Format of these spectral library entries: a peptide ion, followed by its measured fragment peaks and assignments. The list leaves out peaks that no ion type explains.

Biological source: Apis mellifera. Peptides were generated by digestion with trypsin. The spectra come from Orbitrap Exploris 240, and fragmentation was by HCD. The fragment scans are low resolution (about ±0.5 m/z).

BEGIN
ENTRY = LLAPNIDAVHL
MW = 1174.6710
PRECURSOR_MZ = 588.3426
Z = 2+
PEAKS
110.1; 30 Imm-H
199.3; 100 a2
227.2; 92 b2
251.3; 6 y2-H2O
269.2; 65 y2
298.2; 10 b3
368.3; 14 y3
439.3; 10 y4
554.3; 15 y5
667.4; 10 y6
720.5; 5 b7-NH3
781.5; 10 y7
878.5; 9 y8
END
Estimated confidence: 99%

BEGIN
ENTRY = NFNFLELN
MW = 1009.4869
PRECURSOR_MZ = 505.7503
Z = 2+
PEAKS
120.1; 44 Imm-F
133.1; 100 y1
229.2; 18 y2-NH3
234.1; 32 a2
245.2; 14 b2-NH3
246.2; 26 y2
262.2; 48 b2
358.2; 10 b3-H2O or y3-NH3
359.2; 12 b3-NH3
375.3; 16 y3
376.2; 25 b3
377.2; 6 b3 iso1
523.3; 16 b4
END
Estimated confidence: 99%

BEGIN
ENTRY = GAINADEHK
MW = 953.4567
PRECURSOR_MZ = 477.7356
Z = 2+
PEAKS
101.1; 100 a2
110.2; 89 Imm-H
129.2; 77 b2
147.2; 42 y1
242.2; 17 b3
266.2; 18 y2-H2O
284.3; 30 y2
542.3; 20 b6
599.4; 24 y5
713.4; 38 y6
END
Estimated confidence: 98%

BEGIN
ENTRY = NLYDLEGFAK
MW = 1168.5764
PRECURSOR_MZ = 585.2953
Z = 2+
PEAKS
120.1; 40 Imm-F
129.2; 25 y1-H2O
136.1; 46 Imm-Y
147.2; 23 y1
200.2; 100 a2
211.2; 18 b2-NH3
218.2; 14 y2
228.2; 27 b2
365.2; 7 y3
373.3; 8 b3-H2O
391.3; 9 b3
422.3; 23 y4
551.3; 12 y5
664.3; 9 y6
779.5; 15 y7
942.5; 27 y8
943.5; 8 y8 iso1
END
Estimated confidence: 99%

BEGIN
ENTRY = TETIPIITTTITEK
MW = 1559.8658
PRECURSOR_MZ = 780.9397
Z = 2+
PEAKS
129.2; 17 y1-H2O
147.2; 19 y1
203.1; 36 a2
213.2; 18 b2-H2O
231.2; 85 b2
314.2; 100 b3-H2O
332.2; 61 b3
377.2; 20 y3
417.3; 12 a4
427.2; 16 b4-H2O
490.3; 17 y4
591.4; 22 y5
793.5; 17 y7
906.6; 22 y8
1116.7; 45 y10
1117.7; 22 y10 iso1
END
Estimated confidence: 99%